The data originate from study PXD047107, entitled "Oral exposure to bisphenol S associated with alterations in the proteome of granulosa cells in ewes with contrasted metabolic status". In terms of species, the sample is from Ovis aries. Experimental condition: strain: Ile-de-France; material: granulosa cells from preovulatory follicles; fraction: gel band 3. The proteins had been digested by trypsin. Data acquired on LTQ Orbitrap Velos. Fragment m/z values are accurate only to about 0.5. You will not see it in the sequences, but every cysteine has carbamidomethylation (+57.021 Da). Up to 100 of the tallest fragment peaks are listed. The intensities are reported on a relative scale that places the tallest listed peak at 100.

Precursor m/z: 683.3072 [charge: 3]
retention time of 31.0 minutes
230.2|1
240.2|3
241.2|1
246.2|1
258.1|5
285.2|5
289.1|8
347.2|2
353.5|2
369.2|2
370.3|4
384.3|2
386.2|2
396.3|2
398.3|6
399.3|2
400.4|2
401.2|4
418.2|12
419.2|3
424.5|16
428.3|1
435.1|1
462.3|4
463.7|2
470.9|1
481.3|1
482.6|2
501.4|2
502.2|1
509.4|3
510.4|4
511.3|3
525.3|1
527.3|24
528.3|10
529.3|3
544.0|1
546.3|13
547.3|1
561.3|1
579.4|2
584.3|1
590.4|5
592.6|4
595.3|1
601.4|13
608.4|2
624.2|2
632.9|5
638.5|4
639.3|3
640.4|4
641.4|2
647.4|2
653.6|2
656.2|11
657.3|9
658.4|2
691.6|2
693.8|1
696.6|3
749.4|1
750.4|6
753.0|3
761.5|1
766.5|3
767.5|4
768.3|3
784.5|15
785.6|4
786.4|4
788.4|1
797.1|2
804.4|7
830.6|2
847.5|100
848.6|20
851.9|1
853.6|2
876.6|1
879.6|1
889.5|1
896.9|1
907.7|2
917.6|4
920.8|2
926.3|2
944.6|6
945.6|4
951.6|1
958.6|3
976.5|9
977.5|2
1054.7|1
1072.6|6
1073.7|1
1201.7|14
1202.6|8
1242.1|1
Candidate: VGQLEEQCQEPCQDTVK
Match probability: 99%
PTMs: only the fixed ones
Chemical formula: C82H134N24O33S2
Theoretical neutral mass: 2046.8987 Da
Precursor mass error: +0.5 ppm
Matched intensity: 61%
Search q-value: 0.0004
Precursor neutral mass: 2046.900 Da
What each peak is:
m/z 847.5: y7+
m/z 527.3: b5+
m/z 848.6: y7+ 13C
m/z 424.5: y7++
m/z 784.5: b7+
m/z 1201.7: b10+
m/z 601.4: b10++
m/z 528.3: b5+ 13C
m/z 976.5: y8+
m/z 1202.6: b10+ 13C
m/z 944.6: b8+
m/z 398.3: b4+
m/z 1072.6: b9+
m/z 750.4: y6+
m/z 632.9: y10++
m/z 285.2: b3+
m/z 590.4: y5+
m/z 370.3: a4+
m/z 638.5: b6-H2O+
m/z 785.6: b7+ 13C
m/z 462.3: y4+
m/z 510.4: b5-NH3+
m/z 945.6: b8+ 13C
m/z 766.5: b7-H2O+
m/z 509.4: b5-H2O+
m/z 977.5: y8+ 13C
m/z 347.2: y3+
m/z 399.3: b4+ 13C
m/z 1073.7: b9+ 13C